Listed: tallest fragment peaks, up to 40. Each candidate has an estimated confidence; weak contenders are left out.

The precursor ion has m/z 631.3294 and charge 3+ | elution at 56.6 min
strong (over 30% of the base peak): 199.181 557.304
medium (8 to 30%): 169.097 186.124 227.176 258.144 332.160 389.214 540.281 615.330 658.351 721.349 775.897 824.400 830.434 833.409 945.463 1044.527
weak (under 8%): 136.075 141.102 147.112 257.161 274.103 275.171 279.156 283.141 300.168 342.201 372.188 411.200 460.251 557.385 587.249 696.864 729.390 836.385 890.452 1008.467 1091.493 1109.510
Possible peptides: {"LLDGTYK(cam)VDTATPANQK": 0.75}
Peak annotations: 136.08 (imm(Y)), 141.10 (int(PA-CO)), 147.11 (y1), 169.10 (int(PA)), 199.18 (a2), 227.18 (b2), 257.16 (y2-H2O), 258.14 (y2-NH3), 274.10 (int(DGT)), 275.17 (y2), 279.16 (y5++), 283.14 (int(PAN)), 342.20 (b3), 372.19 (y3-NH3), 389.21 (y3), 411.20 (int(PANQ)), 460.25 (y4), 540.28 (y5-NH3), 557.30 (y5), 615.33 (y11++), 658.35 (y6), 696.86 (y12++), 729.39 (y7), 775.90 (y14++), 824.40 (y15-H2O++), 830.43 (y8), 833.41 (y15++), 945.46 (y9), 1044.53 (y10)

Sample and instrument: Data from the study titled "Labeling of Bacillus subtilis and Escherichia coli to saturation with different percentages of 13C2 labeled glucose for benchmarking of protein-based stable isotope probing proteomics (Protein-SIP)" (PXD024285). Organisms in this study: Escherichia coli and Bacillus subtilis subsp. subtilis 6051-HGW. Benchmark for protein-based stable isotope probing: Escherichia coli and Bacillus subtilis pure cultures were grown to saturation labeling with glucose in which 0 to 10% was replaced by single-carbon labeled 13C2 glucose (eight levels, triplicate cultures). Proteomes were measured to test algorithms estimating 13C content of peptides. Sample details: strain: ATCC 6051; material: cells; medium: Bacillus minimal medium with glucose; treatment: glucose-2-13C labeling; dose: 0% 13C2 glucose (natural abundance). Digestion of the proteins employed trypsin. Note that the data were acquired on Q Exactive Plus with HCD fragmentation.